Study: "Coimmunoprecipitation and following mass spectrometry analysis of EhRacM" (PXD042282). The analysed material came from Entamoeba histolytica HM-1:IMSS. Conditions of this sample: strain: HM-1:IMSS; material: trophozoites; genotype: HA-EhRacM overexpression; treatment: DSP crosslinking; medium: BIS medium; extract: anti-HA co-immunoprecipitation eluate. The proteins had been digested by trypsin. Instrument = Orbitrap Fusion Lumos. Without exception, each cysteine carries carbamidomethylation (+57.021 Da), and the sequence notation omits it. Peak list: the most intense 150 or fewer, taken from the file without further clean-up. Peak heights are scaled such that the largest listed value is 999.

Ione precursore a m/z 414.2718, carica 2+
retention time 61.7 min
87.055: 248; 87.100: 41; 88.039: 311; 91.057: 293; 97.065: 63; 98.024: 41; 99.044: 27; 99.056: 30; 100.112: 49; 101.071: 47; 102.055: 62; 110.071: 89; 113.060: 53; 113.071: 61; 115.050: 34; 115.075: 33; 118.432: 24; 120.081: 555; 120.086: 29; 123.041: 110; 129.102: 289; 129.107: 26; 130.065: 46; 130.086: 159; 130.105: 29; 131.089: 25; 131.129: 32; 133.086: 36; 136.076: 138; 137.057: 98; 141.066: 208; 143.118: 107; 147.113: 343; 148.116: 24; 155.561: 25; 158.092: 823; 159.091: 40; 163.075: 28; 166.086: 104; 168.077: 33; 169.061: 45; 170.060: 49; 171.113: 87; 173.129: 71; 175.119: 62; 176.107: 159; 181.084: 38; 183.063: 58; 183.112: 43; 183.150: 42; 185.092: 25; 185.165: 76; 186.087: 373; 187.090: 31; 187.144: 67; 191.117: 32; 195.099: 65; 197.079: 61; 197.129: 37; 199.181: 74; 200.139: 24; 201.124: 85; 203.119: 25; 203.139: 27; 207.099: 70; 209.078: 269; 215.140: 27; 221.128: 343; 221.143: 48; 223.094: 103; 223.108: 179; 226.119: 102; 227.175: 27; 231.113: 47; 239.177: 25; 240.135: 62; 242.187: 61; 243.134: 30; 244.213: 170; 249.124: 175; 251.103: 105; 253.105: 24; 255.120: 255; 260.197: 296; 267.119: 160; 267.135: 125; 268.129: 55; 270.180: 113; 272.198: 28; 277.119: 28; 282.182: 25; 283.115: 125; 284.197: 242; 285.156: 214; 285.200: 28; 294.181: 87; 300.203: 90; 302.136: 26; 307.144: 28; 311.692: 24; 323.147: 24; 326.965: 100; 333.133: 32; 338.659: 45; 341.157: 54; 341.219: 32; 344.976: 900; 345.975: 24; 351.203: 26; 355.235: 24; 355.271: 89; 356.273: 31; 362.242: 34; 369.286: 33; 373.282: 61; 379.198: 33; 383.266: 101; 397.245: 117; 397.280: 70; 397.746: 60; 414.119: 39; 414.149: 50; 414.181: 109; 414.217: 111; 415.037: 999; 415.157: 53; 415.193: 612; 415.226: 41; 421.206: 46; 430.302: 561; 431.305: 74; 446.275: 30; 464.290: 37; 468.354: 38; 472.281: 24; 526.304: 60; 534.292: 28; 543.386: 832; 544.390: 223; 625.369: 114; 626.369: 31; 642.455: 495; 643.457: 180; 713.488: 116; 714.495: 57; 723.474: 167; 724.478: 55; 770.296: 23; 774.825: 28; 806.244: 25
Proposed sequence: NAVLGLLK
Probability correct: 99%
Modified residues: none | Calculated mass: 826.5276 Da | Error: +1.7 ppm | Bonds covered: 7 of 7 | Protein: Adaptor protein (AP) family protein (EHI_058450, C4M5F2) | Location: 173-180 | Order not fixed by the main ion series: none
Peaks accounted for:
543.386: y5+
158.092: a2+
430.302: y4+
642.455: y6+
186.087: b2+
147.113: y1+
260.197: y2+
129.102: y1-H2O+
87.055: a1+
284.197: int AVL
544.390: y5+ iso1
285.156: b3+
643.457: y6+ iso1
130.086: y1-NH3+
713.488: y7+
270.180: int VLG
383.266: int VLGL
355.271: y3-H2O+
431.305: y4+ iso1
397.280: int LGLL
242.187: y2-H2O+
373.282: y3+
714.495: y7+ iso1
268.129: b3-NH3+
169.061: b2-NH3+
168.077: b2-H2O+
341.219: int AVLG
187.090: b2+ iso1
356.273: y3-H2O+ iso1
285.200: int AVL iso1
272.198: y5++
131.089: y1-NH3+ iso1
148.116: y1+ iso1